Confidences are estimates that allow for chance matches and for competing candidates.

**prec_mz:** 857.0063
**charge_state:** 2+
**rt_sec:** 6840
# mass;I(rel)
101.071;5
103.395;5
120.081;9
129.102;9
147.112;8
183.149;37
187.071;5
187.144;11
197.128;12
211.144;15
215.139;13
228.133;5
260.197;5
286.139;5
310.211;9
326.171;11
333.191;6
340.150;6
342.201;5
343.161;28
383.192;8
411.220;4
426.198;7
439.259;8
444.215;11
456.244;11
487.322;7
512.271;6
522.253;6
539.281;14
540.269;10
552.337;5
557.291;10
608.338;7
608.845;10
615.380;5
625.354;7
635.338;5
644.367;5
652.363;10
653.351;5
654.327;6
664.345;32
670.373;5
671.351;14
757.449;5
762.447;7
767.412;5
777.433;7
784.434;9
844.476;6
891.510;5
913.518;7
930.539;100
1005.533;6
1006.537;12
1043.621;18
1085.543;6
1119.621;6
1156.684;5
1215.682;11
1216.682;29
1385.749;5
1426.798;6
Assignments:
y1+ +K 147.112
y2+ +L 260.197
y4+ +NL 487.322
y5+ +Q 615.380
y6+ +F 762.447
y8+ +PA 930.539
y9+ +I 1043.621
b2+ +IT 215.139
b5+ +LND 557.291
b6+ +L 670.373
y1-H2O+ 129.102
y8-NH3+ 913.518
b2-H2O+ 197.128
b3-H2O+ 310.211
b5-H2O+ 539.281
b5-NH3+ 540.269
b6-H2O+ 652.363
b6-NH3+ 653.351
a2+ 187.144
internal-DLI 342.201
internal-LND 343.161
internal-LNDL 456.244
internal-PAFQNL 671.351
imm. Q 101.071
imm. F 120.081
Peptide matches:
- ITLNDLIPAFQNLLK 0.99
Mods: none | Chemical formula: C80H133N19O22 | Calculated monoisotopic mass: 1711.9873 Da | Matched intensity: 50% | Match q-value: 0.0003 | Protein: Serine/threonine-protein phosphatase 2A 65 kDa regulatory subunit A beta isoform (PPP2R1B, P30154) | Residues: 290-304 | Species: Homo sapiens | Observed mass: 1711.998 Da

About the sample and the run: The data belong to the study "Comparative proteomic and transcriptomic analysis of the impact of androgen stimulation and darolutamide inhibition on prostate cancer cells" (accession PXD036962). The sample under study is from Homo sapiens. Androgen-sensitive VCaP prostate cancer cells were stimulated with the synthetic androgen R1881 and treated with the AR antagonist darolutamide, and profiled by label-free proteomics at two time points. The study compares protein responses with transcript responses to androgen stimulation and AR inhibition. Experimental condition: strain: VCaP; material: prostate cancer cell line. Digestion was done with trypsin. Spectra were acquired by HCD fragmentation; the instrument was Q Exactive Plus.